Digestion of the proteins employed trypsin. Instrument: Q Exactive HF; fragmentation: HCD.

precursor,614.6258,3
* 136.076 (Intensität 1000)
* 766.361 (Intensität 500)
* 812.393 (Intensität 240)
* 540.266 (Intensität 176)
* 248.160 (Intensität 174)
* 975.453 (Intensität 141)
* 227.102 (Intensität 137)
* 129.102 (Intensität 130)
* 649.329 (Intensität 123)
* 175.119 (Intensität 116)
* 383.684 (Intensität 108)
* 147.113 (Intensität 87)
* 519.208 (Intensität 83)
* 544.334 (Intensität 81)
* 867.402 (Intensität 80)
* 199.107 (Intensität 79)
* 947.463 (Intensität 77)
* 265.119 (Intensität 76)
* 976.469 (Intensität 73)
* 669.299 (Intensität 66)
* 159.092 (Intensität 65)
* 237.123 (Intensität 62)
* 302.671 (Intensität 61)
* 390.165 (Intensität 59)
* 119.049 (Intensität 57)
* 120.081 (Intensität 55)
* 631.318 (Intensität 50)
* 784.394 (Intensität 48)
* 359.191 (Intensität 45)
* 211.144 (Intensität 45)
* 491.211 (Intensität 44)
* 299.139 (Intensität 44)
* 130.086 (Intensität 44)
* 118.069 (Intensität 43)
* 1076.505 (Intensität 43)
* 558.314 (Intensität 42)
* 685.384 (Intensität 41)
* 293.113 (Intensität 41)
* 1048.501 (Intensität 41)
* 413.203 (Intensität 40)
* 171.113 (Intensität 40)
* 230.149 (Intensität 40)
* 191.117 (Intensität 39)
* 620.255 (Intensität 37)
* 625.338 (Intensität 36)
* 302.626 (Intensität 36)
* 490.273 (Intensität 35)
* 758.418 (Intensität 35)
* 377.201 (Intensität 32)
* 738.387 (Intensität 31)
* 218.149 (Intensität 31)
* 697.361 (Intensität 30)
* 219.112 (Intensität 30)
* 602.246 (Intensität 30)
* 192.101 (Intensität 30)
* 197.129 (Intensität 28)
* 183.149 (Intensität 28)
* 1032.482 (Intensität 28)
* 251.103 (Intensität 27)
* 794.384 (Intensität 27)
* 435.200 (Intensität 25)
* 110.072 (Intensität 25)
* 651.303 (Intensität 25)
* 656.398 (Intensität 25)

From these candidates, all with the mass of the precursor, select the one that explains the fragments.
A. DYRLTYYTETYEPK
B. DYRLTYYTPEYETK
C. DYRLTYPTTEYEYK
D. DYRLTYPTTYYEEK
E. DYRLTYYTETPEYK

Best fit: B

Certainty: 99%
Ion assignments: 136.076 [imm Y] | 766.361 [y6] | 812.393 [b6] | 540.266 [y4] | 248.160 [y2] | 975.453 [b7] | 227.102 [int(PE)] | 129.102 [y1-H2O] | 649.329 [b5] | 383.684 [y6 2+] | 147.113 [y1] | 519.208 [int(PEYE)] | 867.402 [y7] | 199.107 [int(TP)] | 947.463 [a7] | 265.119 [int(TY)] | 237.123 [int(TY-CO)] | 390.165 [int(PEY)] | 631.318 [b5-H2O] | 784.394 [a6] | 359.191 [y3-H2O] | 491.211 [int(YTPE)] | 130.086 [y1-NH3] | 1076.505 [b8] | 293.113 [int(EY)] | 171.113 [int(TP-CO)] | 230.149 [y2-H2O] | 620.255 [int(PEYET)] | 377.201 [y3] | 251.103 [a2] | 794.384 [b6-H2O] | 435.200 [b3] | 651.303 [y5-H2O]